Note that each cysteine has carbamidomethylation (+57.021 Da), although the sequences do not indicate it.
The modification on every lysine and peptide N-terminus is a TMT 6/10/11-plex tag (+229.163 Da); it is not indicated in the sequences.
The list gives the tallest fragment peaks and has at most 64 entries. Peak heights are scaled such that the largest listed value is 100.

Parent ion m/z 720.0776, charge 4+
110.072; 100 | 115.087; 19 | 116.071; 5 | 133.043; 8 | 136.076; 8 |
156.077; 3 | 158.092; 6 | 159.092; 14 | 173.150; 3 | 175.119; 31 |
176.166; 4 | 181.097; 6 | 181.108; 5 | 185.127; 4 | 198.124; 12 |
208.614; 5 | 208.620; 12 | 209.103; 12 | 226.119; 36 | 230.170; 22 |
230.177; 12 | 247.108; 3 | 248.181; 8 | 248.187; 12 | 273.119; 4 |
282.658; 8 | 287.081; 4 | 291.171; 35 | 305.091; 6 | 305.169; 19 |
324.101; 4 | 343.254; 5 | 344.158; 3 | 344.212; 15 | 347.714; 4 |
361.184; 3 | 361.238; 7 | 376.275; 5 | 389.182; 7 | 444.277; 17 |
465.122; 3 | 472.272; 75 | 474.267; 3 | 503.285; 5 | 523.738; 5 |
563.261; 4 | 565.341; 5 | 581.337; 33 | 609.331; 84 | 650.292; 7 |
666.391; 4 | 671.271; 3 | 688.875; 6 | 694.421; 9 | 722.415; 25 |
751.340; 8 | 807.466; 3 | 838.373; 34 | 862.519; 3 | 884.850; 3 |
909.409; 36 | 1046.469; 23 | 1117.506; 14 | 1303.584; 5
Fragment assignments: imm H = 110.072; imm C(cam) = 133.043; imm Y = 136.076; y1-17 = 158.092; imm W = 159.092; y1 = 175.119; y3^2 = 181.097; int. AH-28 = 181.108; int. PQ-28 = 198.124; int. AH = 209.103; int. PQ = 226.119; whole tag = 230.170; y2-17 = 273.119; int. CGS-18 = 287.081; int. CGS = 305.091; b3^2 = 305.169; int. YC = 324.101; y3-17 = 344.158; b1 = 344.212; y3 = 361.184; int. PQY = 389.182; a2 = 444.277; int. CGSC = 465.122; b2 = 472.272; b6^2 = 474.267; y10^2 = 523.738; y5 = 563.261; a3 = 581.337; b3 = 609.331; y6 = 650.292; a4 = 694.421; b4 = 722.415; y7 = 751.340; y8 = 838.373; y9 = 909.409; y10 = 1046.469; y11 = 1117.506; y12 = 1303.584
Candidates:
* NQHIPQYCGSCWAHASTSAMADR 0.99
Modifications: only the fixed ones
Calculated mass: 2876.2744 Da
Explained intensity: 79%
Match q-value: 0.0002
Protein match: Cathepsin Z (CTSZ, Q9UBR2)
Taxon: Homo sapiens
Precursor neutral mass: 2876.281 Da
Order taken from the database: P5-Q6, Y7-C11, A19-M20, A21-D22

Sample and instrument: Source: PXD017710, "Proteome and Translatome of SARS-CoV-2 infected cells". Sampled organism(s): Homo sapiens. Experimental condition: run type: fraction series; material: cells; fraction: 8. The enzyme used for digestion was trypsin. Instrument = Q Exactive HF; fragmentation = HCD.